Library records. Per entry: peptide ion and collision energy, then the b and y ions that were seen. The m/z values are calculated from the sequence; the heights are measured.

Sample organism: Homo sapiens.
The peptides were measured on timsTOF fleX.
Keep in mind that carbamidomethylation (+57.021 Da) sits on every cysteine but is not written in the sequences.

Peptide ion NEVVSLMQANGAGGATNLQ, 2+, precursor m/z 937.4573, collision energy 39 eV
901.445 17 b8
902.433 51 y10
972.482 51 b9
973.470 100 y11
1086.525 58 b10
1101.528 81 y12
1143.546 19 b11
1214.583 15 b12
1232.569 40 y13
1271.605 14 b13
1345.653 81 y14

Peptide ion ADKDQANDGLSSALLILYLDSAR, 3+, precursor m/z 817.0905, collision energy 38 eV
637.286 65 b13++
693.828 78 b14++
724.362 28 y6
858.359 16 b8
915.380 70 b9
950.531 89 y8
1010.539 54 y19++
1028.464 66 b10
1059.042 66 b20++
1063.615 35 y9
1176.699 100 y10
1189.614 36 y22++

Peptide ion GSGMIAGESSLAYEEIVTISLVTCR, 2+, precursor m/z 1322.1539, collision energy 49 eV
703.308 80 b8
877.372 20 b10
949.514 100 y8
990.456 36 b11
1048.582 34 y9
1061.493 59 b12

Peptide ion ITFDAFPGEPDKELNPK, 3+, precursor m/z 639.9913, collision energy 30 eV
600.335 56 y5
843.457 30 y7
852.417 72 y15++
902.941 77 y16++
940.510 100 y8
1069.552 35 y9
1223.627 13 y11

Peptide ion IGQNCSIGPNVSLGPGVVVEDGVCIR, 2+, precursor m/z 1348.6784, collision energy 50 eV
830.383 98 b8
848.393 91 y7
947.461 100 y8
1046.530 17 y9
1145.598 45 y10